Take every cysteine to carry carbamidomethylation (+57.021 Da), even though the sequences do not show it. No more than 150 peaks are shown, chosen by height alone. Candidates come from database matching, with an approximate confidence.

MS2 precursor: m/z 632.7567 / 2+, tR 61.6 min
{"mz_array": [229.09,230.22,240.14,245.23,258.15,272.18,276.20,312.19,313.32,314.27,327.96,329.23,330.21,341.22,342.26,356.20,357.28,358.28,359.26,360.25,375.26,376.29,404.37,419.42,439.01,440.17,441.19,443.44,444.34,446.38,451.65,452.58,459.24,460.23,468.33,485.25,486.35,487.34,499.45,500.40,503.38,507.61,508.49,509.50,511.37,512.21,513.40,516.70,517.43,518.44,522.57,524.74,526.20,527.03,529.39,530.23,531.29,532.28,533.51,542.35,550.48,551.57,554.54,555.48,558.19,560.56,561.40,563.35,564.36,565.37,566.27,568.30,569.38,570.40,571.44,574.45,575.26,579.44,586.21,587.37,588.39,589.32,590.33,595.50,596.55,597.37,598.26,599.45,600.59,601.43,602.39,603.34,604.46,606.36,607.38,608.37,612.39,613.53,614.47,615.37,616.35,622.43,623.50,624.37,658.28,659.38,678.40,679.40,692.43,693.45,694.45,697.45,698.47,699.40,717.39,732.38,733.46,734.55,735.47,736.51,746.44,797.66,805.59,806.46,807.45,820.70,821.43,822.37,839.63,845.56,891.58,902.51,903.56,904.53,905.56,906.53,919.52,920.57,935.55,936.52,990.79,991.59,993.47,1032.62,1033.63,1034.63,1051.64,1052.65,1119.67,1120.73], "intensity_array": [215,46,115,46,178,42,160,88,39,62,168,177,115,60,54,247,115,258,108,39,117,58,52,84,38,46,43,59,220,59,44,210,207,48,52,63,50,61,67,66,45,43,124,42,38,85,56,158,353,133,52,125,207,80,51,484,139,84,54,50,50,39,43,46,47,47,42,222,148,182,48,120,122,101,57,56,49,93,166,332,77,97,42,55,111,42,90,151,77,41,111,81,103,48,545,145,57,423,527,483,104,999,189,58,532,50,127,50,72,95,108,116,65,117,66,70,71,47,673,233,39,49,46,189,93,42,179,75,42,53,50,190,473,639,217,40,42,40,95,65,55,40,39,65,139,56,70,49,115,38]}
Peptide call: [Formyl]-DGEEAGAYDGPR
Assignment confidence: 80%
Neutral mass: 1263.499 Da
Identified fragments: 272.18: y2, 329.23: y3, 444.34: y4, 607.38: y5, 678.40: y6, 735.47: y7, 806.46: y8, 935.55: y9, 330.21: b3, 459.24: b4, 530.23: b5, 587.37: b6, 658.28: b7, 821.43: b8, 993.47: b10, 589.32: y5-H2O, 717.39: y7-H2O, 312.19: b3-H2O, 512.21: b5-H2O, 460.23: b4 isotope, 531.29: b5 isotope, 588.39: b6 isotope, 608.37: y5 isotope, 659.38: b7 isotope, 679.40: y6 isotope, 736.51: y7 isotope, 807.45: y8 isotope, 822.37: b8 isotope

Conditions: The specimen is from Homo sapiens. Recorded for this sample: material: carotid atherosclerotic plaque tissue; clinical group: carotid atherosclerosis; method: SDS-PAGE in-gel tryptic digest, label-free LC-MS/MS; fraction: gel band 10. Peptides were generated by digestion with trypsin. The peptide ions were fragmented by CID. Low-resolution MS/MS; allow 0.5 m/z on fragment masses.